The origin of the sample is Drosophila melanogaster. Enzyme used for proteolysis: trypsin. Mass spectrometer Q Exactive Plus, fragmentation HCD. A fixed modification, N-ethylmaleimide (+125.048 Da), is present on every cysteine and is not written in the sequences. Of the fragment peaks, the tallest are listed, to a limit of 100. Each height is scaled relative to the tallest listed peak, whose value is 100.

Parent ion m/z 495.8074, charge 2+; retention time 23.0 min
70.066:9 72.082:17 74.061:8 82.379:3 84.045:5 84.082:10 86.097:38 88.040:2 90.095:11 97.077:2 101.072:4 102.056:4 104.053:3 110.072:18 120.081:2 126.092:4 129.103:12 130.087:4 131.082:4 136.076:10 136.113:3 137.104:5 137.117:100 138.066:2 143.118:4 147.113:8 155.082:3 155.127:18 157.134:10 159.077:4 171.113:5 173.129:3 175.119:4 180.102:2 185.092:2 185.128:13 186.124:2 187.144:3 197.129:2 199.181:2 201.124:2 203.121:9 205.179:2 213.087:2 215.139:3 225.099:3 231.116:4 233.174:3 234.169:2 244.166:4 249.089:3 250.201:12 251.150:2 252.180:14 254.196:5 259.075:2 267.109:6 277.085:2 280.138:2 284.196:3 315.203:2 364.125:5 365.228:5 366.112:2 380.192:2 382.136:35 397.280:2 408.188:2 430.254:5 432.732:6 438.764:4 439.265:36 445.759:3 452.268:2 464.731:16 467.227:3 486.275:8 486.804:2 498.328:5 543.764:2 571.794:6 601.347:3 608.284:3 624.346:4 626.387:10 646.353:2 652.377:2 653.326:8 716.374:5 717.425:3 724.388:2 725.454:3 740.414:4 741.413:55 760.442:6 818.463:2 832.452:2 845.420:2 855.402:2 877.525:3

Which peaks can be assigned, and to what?
72.082: immonium V, 74.061: immonium T, 84.045: immonium Q-NH3, 86.097: immonium L/I, 88.040: immonium D, 101.072: immonium Q, 185.128: y1, 233.174: b2-NH3, 250.201: b2, 284.196: y2, 365.228: b3, 397.280: y3, 439.265: y7++, 486.804: p-H2O++, 498.328: y4, 626.387: y5, 724.388: y6-NH3, 741.413: y6, 877.525: y7

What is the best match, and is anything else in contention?
LK[+8.0142]DQTLVR[+10.0083]
How sure: confident
Could also be: none close